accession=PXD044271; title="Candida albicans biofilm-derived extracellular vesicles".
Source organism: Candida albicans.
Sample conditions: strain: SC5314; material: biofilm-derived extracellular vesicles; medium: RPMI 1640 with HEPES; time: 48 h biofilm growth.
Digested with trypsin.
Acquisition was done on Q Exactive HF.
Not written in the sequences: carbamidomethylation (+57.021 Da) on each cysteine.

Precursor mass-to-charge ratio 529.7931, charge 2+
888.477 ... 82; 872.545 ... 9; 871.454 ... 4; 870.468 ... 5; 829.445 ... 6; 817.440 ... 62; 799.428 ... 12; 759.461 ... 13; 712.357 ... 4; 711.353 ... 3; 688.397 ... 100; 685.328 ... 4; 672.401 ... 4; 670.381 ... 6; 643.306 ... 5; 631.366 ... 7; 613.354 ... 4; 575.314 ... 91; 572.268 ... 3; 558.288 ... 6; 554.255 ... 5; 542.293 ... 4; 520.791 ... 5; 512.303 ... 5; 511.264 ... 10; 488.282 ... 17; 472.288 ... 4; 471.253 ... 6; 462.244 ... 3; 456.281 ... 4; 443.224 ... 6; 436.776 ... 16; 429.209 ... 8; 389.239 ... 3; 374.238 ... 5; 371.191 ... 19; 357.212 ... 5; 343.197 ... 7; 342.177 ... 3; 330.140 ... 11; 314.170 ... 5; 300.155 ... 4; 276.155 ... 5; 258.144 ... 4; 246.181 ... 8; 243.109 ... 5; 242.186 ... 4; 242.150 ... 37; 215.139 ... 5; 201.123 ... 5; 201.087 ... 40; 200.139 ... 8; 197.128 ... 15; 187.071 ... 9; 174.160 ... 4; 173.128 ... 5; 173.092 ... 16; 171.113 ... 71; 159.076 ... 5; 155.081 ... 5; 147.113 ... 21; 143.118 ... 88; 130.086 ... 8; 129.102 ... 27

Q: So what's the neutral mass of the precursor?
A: Multiplying (m/z − 1.00728) by 2 gives a neutral mass of 1057.572 Da.

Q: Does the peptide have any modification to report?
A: None to report.

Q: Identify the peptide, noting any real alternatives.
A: GLAEISNQVK, high

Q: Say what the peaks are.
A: y1-H2O 129.102, y1-NH3 130.086, a2 143.118, y1 147.113, b2 171.113, internal AE-CO 173.092, internal IS-CO 173.128, internal AE 201.087, internal IS 201.123, b3 242.150, internal NQ 243.109, y2 246.181, internal LAE 314.170, internal SNQ 330.140, internal NQV 342.177, a4 343.197, y3-NH3 357.212, b4 371.191, y3 374.238, internal SNQV 429.209, internal ISNQ 443.224, y4-NH3 471.253, y4 488.282, p-H2O(2+) 520.791, y5-NH3 558.288, y5 575.314, y6-H2O 670.381, y6 688.397, y7-H2O 799.428, y7 817.440, y8-H2O 870.468, y8-NH3 871.454, y8 888.477
Probable co-eluting peptide: GELKELLEK (2+, m/z 529.81): b2 187.071, y2 276.155, b3 300.155, y3 389.239, y5 631.366, y6 759.461, y7 872.545